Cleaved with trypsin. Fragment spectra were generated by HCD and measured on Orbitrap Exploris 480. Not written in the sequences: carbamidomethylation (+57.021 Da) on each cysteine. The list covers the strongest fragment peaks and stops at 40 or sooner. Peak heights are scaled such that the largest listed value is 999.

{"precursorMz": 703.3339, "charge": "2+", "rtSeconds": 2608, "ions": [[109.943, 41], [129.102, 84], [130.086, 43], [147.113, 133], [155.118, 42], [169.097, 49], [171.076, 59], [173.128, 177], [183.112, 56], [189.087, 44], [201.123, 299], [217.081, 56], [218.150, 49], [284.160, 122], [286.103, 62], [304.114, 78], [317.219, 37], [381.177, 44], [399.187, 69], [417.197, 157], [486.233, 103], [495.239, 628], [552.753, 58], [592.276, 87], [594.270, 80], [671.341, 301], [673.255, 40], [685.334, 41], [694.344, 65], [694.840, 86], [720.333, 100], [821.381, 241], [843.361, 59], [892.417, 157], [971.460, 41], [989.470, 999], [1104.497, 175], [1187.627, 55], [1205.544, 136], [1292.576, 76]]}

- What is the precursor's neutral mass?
  1404.653 Da, the result of (m/z minus 1.00728) times 2.

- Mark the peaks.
  147.113 [y1+ +K]; 317.219 [y3+ +AV]; 592.276 [y5+ +CD]; 720.333 [y6+ +Q]; 821.381 [y7+ +T]; 892.417 [y8+ +A]; 989.470 [y9+ +P]; 495.239 [y9++]; 1104.497 [y10+ +D]; 552.753 [y10++]; 1205.544 [y11+ +T]; 1292.576 [y12+ +S]; 201.123 [b2+ +LS]; 417.197 [b4+ +TD]; 129.102 [y1-H2O+]; 130.086 [y1-NH3+]; 971.460 [y9-H2O+]; 486.233 [y9-H2O++]; 594.270 [y11-H2O++]; 183.112 [b2-H2O+]; 284.160 [b3-H2O+]; 399.187 [b4-H2O+]; 173.128 [a2+]; 169.097 [internal PA]; 171.076 [internal ST-H2O]; 189.087 [internal ST]; 217.081 [internal TD]; 286.103 [internal STD-H2O]; 304.114 [internal STD]; 673.255 [internal PATQCD]

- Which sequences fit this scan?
  LSTDPATQCDAVK
P(correct): 99%
Not ruled out: none